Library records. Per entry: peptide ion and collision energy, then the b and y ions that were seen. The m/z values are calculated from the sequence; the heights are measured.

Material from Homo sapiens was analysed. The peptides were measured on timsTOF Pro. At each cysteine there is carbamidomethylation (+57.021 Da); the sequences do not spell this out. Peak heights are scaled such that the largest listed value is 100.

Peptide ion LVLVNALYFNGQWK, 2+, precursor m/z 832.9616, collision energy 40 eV
m/z 326.244 (100) "b3";
m/z 333.192 (62) "y2";
m/z 518.272 (32) "y4";
m/z 539.355 (34) "b5";
m/z 610.392 (76) "b6";
m/z 632.315 (24) "y5";
m/z 779.383 (41) "y6";
m/z 942.447 (72) "y7";
m/z 1055.531 (50) "y8";
m/z 1126.568 (66) "y9";
m/z 1240.611 (58) "y10";
m/z 1339.679 (17) "y11";
m/z 1452.763 (45) "y12"

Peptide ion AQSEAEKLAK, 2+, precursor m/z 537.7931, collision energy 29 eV
m/z 218.150 (100) "y2";
m/z 331.234 (53) "y3";
m/z 416.178 (38) "b4";
m/z 459.329 (74) "y4";
m/z 487.215 (72) "b5";
m/z 588.372 (89) "y5";
m/z 616.257 (57) "b6";
m/z 659.409 (54) "y6";
m/z 788.451 (24) "y7";
m/z 857.436 (58) "b8";
m/z 875.483 (77) "y8"

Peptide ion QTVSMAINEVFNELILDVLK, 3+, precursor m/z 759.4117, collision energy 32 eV
m/z 260.197 (10) "y2";
m/z 350.734 (19) "y6(2+)";
m/z 359.265 (9) "y3";
m/z 416.214 (10) "b4";
m/z 471.797 (46) "y8(2+)";
m/z 474.292 (35) "y4";
m/z 528.819 (21) "y9(2+)";
m/z 547.254 (16) "b5";
m/z 587.376 (100) "y5";
m/z 602.353 (15) "y10(2+)";
m/z 618.292 (56) "b6";
m/z 651.887 (26) "y11(2+)";
m/z 700.460 (80) "y6";
m/z 731.376 (24) "b7";
m/z 813.544 (53) "y7";
m/z 845.419 (47) "b8";
m/z 942.587 (34) "y8";
m/z 974.461 (4) "b9";
m/z 974.527 (16) "y17(2+)";
m/z 1056.630 (42) "y9";
m/z 1073.530 (11) "b10";
m/z 1203.698 (24) "y10";
m/z 1220.598 (24) "b11";
m/z 1302.767 (19) "y11";
m/z 1431.809 (21) "y12";
m/z 1463.683 (9) "b13";
m/z 1545.852 (9) "y13";
m/z 1576.768 (5) "b14"

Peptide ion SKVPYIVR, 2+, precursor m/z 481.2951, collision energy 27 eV
m/z 216.134 (40) "b2";
m/z 315.203 (27) "b3";
m/z 387.271 (31) "y3";
m/z 550.335 (31) "y4";
m/z 647.388 (100) "y5";
m/z 746.456 (17) "y6"

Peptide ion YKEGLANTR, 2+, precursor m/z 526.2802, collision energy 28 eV
m/z 292.166 (55) "b2";
m/z 390.210 (100) "y3";
m/z 421.208 (66) "b3";
m/z 574.331 (55) "y5";
m/z 760.395 (58) "y7";
m/z 888.490 (34) "y8"

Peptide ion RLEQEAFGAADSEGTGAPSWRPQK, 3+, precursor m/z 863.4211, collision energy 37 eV
m/z 399.235 (51) "b3";
m/z 449.748 (45) "y7(2+)";
m/z 528.325 (49) "y4";
m/z 638.302 (100) "b12(2+)";
m/z 656.336 (71) "b5";
m/z 702.823 (87) "b13(2+)";
m/z 874.442 (55) "b7";
m/z 898.489 (28) "y7";
m/z 1026.548 (13) "y9";
m/z 1073.537 (32) "b10";
m/z 1095.514 (31) "y21(2+)";
m/z 1109.020 (91) "b21(2+)";
m/z 1188.564 (32) "b11";
m/z 1275.596 (26) "b12";
m/z 1313.660 (41) "y12";
m/z 1404.639 (12) "b13";
m/z 1690.767 (13) "b17"

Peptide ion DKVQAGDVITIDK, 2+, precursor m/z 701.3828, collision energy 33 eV
m/z 244.129 (11) "b2";
m/z 262.140 (41) "y2";
m/z 343.198 (100) "b3";
m/z 375.224 (26) "y3";
m/z 471.256 (10) "b4";
m/z 476.271 (89) "y4";
m/z 542.293 (43) "b5";
m/z 589.356 (10) "y5";
m/z 599.315 (26) "b6";
m/z 688.424 (53) "y6";
m/z 714.342 (75) "b7";
m/z 803.451 (23) "y7";
m/z 860.472 (11) "y8";
m/z 926.494 (41) "b9";
m/z 931.509 (48) "y9";
m/z 1027.542 (43) "b10";
m/z 1059.568 (67) "y10";
m/z 1158.636 (57) "y11";
m/z 1255.653 (37) "b12"

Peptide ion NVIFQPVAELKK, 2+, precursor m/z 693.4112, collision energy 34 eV
m/z 214.119 (27) "b2";
m/z 275.208 (14) "y2";
m/z 327.203 (56) "b3";
m/z 388.292 (8) "y3";
m/z 474.271 (21) "b4";
m/z 517.334 (22) "y4";
m/z 588.372 (35) "y5";
m/z 602.330 (10) "b5";
m/z 687.440 (8) "y6";
m/z 699.382 (16) "b6";
m/z 784.493 (90) "y7";
m/z 912.551 (47) "y8";
m/z 998.531 (8) "b9";
m/z 1059.620 (100) "y9";
m/z 1111.615 (5) "b10";
m/z 1172.704 (63) "y10";
m/z 1239.710 (14) "b11"

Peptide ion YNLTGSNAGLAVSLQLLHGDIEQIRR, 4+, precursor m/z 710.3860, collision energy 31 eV
m/z 278.114 (24) "b2";
m/z 391.198 (67) "b3";
m/z 465.262 (74) "y7(2+)";
m/z 492.245 (81) "b4";
m/z 562.302 (45) "y9(2+)";
m/z 618.844 (12) "y10(2+)";
m/z 675.386 (44) "y11(2+)";
m/z 739.415 (29) "y12(2+)";
m/z 750.342 (25) "b7";
m/z 814.489 (62) "y6";
m/z 839.473 (88) "y14(2+)";
m/z 889.008 (100) "y15(2+)";
m/z 924.526 (60) "y16(2+)";
m/z 981.068 (50) "y17(2+)";
m/z 991.484 (12) "b10";
m/z 1009.579 (35) "y18(2+)";
m/z 1045.097 (29) "y19(2+)";
m/z 1102.119 (42) "y20(2+)";
m/z 1174.146 (37) "y22(2+)"

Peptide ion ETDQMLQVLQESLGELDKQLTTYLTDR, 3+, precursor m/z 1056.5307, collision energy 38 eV
m/z 504.278 (24) "y4";
m/z 605.224 (13) "b5";
m/z 718.308 (11) "b6";
m/z 733.896 (26) "y12(2+)";
m/z 826.928 (100) "y14(2+)";
m/z 846.366 (25) "b7";
m/z 1058.519 (45) "b9";
m/z 1112.079 (73) "y19(2+)";
m/z 1225.642 (98) "y21(2+)";
m/z 1282.184 (35) "y22(2+)";
m/z 1315.620 (24) "b11";
m/z 1347.705 (25) "y23(2+)"

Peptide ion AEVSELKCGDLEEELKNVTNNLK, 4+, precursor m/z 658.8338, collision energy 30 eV
m/z 300.155 (100) "b3";
m/z 516.230 (71) "b5";
m/z 522.314 (80) "y9(2+)";
m/z 586.835 (82) "y10(2+)";
m/z 589.330 (42) "y5";
m/z 629.314 (76) "b6";
m/z 651.357 (77) "y11(2+)";
m/z 730.832 (62) "b13(2+)";
m/z 772.420 (45) "y13(2+)";
m/z 802.442 (11) "y7";
m/z 858.444 (72) "y15(2+)";
m/z 930.537 (9) "y8";
m/z 938.459 (46) "y16(2+)";
m/z 972.965 (62) "b17(2+)";
m/z 974.461 (18) "b9";
m/z 1002.507 (20) "y17(2+)";
m/z 1043.621 (44) "y9";
m/z 1123.570 (83) "y19(2+)";
m/z 1301.706 (9) "y11"

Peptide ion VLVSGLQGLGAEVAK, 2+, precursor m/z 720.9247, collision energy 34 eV
m/z 312.228 (73) "b3";
m/z 317.218 (64) "y3";
m/z 399.260 (64) "b4";
m/z 446.261 (65) "y4";
m/z 456.282 (13) "b5";
m/z 517.298 (74) "y5";
m/z 569.366 (13) "b6";
m/z 574.320 (13) "y6";
m/z 697.424 (24) "b7";
m/z 744.425 (15) "y8";
m/z 867.530 (100) "b9";
m/z 872.484 (62) "y9";
m/z 985.568 (49) "y10";
m/z 1042.589 (50) "y11";
m/z 1129.621 (53) "y12";
m/z 1228.690 (55) "y13"